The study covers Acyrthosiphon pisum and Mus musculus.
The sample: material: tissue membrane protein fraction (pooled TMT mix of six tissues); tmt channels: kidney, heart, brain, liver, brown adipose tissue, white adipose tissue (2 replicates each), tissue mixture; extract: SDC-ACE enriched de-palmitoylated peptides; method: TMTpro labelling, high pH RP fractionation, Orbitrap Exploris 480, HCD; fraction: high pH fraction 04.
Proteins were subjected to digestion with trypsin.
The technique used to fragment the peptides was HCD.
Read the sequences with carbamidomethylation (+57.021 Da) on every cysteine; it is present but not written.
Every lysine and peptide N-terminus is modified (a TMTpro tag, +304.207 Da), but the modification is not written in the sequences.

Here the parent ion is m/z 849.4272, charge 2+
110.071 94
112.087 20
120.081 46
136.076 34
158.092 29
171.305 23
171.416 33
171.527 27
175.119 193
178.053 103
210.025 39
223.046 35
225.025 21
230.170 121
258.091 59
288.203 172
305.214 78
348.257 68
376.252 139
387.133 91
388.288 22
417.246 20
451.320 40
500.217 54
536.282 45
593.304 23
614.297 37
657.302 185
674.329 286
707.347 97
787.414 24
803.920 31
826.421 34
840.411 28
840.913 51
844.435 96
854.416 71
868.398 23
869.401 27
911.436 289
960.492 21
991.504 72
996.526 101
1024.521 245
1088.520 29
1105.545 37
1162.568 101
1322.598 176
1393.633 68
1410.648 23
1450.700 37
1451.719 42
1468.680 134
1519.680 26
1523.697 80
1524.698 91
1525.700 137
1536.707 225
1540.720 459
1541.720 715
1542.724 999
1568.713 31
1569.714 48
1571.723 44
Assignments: imm(R-17) (112.087), imm(F) (120.081), y1-17 (158.092), y1 (175.119), y2 (288.203), cleaved tag (305.214), a1 (348.257), b1 (376.252), internal PCE (387.133), y3 (417.246), internal IPCE (500.217), b2 (536.282), b3 (593.304), y5-17 (657.302), y5 (674.329), b4 (707.347), y6 (787.414), y7-18 (826.421), prec-17^2+ (840.913), y7 (844.435), b5 (854.416), b6 (911.436), y8 (991.504), a7 (996.526), b7 (1024.521), y9-17 (1088.520), y9 (1105.545), y10 (1162.568), y11 (1322.598), b10 (1410.648)
Candidates, best first:
- ACGNFGIPCELR (prob. 99%)
Modifications: only the fixed ones
Intensity explained: 42%
Bonds covered: 10 of 11
Protein: Bifunctional phosphoribosylaminoimidazole carboxylase/phosphoribosylaminoimidazole succinocarboxamide synthetase (Paics, Q9DCL9)
Residues: 287-298
Species: Mus musculus
Observed mass: 1696.840 Da
Order not fixed by the main ion series: P8-C9